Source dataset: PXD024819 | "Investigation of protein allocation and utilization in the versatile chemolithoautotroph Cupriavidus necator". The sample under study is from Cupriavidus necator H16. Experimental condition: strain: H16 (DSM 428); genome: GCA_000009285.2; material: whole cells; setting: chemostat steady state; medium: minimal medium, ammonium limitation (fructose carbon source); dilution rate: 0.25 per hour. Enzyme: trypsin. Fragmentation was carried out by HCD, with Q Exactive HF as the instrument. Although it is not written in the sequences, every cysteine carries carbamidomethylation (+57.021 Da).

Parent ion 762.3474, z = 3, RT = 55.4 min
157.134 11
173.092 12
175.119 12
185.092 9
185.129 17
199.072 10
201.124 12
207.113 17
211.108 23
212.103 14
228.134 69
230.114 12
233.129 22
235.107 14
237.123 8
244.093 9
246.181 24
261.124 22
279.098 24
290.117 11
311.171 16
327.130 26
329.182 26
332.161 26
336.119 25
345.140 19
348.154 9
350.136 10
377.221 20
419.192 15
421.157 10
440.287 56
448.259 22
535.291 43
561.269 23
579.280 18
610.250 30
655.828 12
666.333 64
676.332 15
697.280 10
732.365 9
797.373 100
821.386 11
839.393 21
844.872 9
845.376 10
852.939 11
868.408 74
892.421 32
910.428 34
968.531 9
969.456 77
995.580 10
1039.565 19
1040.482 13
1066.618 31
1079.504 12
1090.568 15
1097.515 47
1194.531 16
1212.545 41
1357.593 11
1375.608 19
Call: VQTYSPYAYDGATAMMSAMVK [99%]
Mods: none; Explained intensity: 80%; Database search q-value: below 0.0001; Source protein: ABC-type transporter, periplasmic component: HAAT family (H16_A3630, Q0K5N4); Species: Cupriavidus necator; Observed mass: 2284.020 Da
Marked peaks:
797.37	y7
969.46	y9
868.41	y8
228.13	b2
666.33	y6
1097.52	y11
535.29	y5
1212.55	y12
910.43	b8
892.42	b8-H2O
610.25	int PYAYD
329.18	b3
332.16	int PYA
336.12	int YDG
279.10	int YD
246.18	y2
211.11	b2-NH3
561.27	b5-H2O
233.13	int PY-CO
448.26	y4
261.12	int PY
839.39	b7
377.22	y3
1375.61	y13
345.14	int DGAT
579.28	b5
207.11	int YA-CO
1194.53	y12-H2O
311.17	b3-H2O
419.19	int SPYA
676.33	b6
212.10	int QT-H2O
235.11	int YA
230.11	int QT
1079.50	y11-H2O
173.09	int AT
290.12	int MSA
1357.59	y13-H2O
821.39	b7-H2O
845.38	y16-NH3++
421.16	int AMMS
350.14	int AYD
348.15	int YSP
844.87	y16-H2O++
185.09	int SP
244.09	int DGA